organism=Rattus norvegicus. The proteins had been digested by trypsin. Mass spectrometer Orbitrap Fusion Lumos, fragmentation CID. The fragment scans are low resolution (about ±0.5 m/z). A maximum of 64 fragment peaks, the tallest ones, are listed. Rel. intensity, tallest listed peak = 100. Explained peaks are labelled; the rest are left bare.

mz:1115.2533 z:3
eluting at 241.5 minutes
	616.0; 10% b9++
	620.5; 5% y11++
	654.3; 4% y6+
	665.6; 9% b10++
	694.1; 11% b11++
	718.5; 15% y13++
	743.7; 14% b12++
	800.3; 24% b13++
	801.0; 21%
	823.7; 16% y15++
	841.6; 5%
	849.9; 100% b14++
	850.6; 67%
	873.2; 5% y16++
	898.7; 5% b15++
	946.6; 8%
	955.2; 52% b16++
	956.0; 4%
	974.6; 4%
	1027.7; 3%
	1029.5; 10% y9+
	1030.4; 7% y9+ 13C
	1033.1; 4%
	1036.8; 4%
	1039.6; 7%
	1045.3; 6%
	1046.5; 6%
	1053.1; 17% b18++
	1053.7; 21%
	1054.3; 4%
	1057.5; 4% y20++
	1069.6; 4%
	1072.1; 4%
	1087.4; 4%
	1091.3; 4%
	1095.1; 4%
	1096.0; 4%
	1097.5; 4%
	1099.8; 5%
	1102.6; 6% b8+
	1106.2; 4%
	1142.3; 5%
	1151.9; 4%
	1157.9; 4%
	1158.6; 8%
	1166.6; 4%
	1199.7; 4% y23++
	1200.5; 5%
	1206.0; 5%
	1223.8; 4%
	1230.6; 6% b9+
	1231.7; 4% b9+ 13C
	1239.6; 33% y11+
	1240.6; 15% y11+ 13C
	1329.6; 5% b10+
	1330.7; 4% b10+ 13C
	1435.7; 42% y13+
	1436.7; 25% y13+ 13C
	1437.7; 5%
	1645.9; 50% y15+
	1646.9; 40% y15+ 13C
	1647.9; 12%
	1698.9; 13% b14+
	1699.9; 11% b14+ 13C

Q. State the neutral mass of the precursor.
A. (m/z − 1.00728) × 3 = 3342.738 Da.

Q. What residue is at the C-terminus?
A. Arginine, written R.

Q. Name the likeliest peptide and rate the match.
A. [TMT6plex]-YAHMVDVGQVGVNVPIPVPLPMFSFTGSR
Assignment confidence: 0.99

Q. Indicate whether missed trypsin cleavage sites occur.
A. No site was missed.

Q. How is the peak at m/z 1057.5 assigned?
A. m/z 1057.5 is due to y20++, that is, the last 20 residues (VGVNVPIPVPLPMFSFTGSR), charge 2+.

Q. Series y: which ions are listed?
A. y6, y9, y11, y13, y15, y16, y20 and y23.